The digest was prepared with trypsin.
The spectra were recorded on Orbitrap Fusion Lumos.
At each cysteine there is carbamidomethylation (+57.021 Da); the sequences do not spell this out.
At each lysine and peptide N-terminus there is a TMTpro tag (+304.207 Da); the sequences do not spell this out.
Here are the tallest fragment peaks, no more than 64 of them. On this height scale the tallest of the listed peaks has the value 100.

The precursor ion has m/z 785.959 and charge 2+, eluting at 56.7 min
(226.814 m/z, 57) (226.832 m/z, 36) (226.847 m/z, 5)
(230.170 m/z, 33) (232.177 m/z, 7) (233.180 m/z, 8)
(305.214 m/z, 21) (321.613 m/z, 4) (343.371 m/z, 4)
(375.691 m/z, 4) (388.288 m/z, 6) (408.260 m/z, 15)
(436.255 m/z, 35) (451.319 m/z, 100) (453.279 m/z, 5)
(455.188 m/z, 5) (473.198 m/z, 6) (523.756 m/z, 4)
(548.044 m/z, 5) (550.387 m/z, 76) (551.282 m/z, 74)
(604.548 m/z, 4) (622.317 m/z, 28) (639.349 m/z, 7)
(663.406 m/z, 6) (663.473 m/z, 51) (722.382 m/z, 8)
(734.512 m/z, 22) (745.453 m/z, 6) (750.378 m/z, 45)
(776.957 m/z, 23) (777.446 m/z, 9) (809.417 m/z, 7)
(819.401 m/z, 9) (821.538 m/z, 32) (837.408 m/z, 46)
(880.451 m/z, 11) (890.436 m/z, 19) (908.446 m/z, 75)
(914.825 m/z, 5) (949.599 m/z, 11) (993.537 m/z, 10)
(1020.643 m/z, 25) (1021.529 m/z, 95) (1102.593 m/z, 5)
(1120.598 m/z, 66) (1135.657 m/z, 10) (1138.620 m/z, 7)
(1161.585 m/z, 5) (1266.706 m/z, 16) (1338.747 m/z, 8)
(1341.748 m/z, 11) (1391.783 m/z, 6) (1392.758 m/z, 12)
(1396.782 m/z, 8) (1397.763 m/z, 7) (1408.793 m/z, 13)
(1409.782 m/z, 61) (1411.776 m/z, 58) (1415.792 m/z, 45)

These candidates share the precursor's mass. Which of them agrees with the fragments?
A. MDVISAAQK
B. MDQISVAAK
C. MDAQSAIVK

MDAQSAIVK, option C. The matched b and y ions number 6 for A, 6 for B and 16 for C.

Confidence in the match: 0.99
Annotation: y1 = 451.319, y2 = 550.387, y3 = 663.473, y4 = 734.512, y5 = 821.538, y6 = 949.599, y7 = 1020.643, y8 = 1135.657, b1 = 436.255, b2 = 551.282, b3 = 622.317, b4 = 750.378, b5 = 837.408, b6 = 908.446, b7 = 1021.529, b8 = 1120.598, b5-H2O = 819.401, b6-H2O = 890.436, b8-H2O = 1102.593, a1 = 408.260, a4 = 722.382, a5 = 809.417, a6 = 880.451, a7 = 993.537, p-H2O++ = 776.957, p-NH3++ = 777.446, intact tag = 305.214